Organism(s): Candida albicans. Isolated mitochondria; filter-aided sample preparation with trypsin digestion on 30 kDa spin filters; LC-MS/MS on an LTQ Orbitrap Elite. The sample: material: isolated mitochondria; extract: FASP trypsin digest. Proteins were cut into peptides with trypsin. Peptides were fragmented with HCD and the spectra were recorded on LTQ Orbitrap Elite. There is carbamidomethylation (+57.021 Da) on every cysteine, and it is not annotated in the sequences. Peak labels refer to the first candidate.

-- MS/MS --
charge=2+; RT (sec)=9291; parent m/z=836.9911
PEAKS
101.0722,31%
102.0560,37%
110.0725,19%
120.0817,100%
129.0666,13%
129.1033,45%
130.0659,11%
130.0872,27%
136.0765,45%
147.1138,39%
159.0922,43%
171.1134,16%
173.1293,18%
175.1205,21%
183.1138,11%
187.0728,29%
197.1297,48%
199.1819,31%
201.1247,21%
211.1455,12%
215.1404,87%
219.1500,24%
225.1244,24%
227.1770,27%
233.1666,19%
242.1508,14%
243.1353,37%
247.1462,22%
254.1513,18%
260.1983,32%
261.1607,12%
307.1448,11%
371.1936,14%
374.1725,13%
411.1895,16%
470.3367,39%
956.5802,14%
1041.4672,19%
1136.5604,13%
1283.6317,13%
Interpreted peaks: [(101.0722, "Imm-Q"), (102.0560, "Imm-E"), (120.0817, "Imm-F"), (129.1033, "y1-H2O"), (130.0872, "y1-NH3"), (147.1138, "y1"), (199.1819, "a2"), (227.1770, "b2"), (260.1983, "y2"), (374.1725, "int FPE"), (470.3367, "y4"), (956.5802, "y8")]
Call: LLQQSFPEFIPLLK
Chance of being right: 0.90
Lower-ranked matches: none found
Mods: none; Molecular formula: C82H129N17O20; Theoretical neutral mass: 1671.9600 Da; Mass error: +4.6 ppm; Cleavages seen: 5 of 13; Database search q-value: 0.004; Species: Candida albicans; Observed mass: 1671.968 Da; Residues whose order the peaks leave open: Q3-F6, P7-I10, P11-L12